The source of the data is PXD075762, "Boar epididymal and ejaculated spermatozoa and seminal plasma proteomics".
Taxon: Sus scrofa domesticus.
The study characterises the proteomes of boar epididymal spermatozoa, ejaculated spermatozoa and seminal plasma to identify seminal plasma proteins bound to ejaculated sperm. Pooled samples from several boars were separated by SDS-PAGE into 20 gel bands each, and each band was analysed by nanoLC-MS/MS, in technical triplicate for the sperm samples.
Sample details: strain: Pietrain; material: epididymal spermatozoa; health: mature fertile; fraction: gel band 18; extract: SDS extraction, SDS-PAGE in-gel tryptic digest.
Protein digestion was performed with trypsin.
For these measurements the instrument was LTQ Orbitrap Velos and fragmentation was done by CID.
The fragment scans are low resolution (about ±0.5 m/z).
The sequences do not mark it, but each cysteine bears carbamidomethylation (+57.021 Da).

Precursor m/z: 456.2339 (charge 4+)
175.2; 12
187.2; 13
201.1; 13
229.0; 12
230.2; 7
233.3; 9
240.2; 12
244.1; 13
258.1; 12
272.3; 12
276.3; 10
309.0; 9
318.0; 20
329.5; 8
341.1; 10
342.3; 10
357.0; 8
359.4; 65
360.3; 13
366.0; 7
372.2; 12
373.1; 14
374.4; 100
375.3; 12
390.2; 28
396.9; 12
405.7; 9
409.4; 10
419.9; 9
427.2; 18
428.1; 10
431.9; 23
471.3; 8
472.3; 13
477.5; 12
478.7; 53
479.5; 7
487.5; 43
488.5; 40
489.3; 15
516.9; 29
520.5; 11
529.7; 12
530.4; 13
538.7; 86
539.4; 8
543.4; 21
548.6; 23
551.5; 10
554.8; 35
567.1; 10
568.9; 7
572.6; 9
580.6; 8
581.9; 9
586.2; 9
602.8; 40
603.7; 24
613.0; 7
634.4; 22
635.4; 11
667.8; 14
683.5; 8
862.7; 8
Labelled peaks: 175.2 [y(1) +R] | 272.3 [y(2) +P] | 359.4 [y(3) +S] | 487.5 [y(4) +K] | 634.4 [y(5) +F] | 318.0 [y(5)++] | 862.7 [y(7) +DI] | 431.9 [y(7)++] | 602.8 [y(10)++ +KTL] | 478.7 [y(12)+++ +VE] | 554.8 [y(14)+++ +ND] | 390.2 [b(3) +CND] | 342.3 [y(3)-NH3] | 372.2 [b(3)-H2O] | 471.3 [b(4)-H2O] | 538.7 [b(9)++ or y(9)++] | 360.3 [y(3) isotope] | 635.4 [y(5) isotope]
Top hit: CNDVEKTLDIFKSPR (prob. 99%)
Modifications: only the fixed ones
Calculated monoisotopic mass: 1820.9091 Da
Precursor mass error: -1.4 ppm
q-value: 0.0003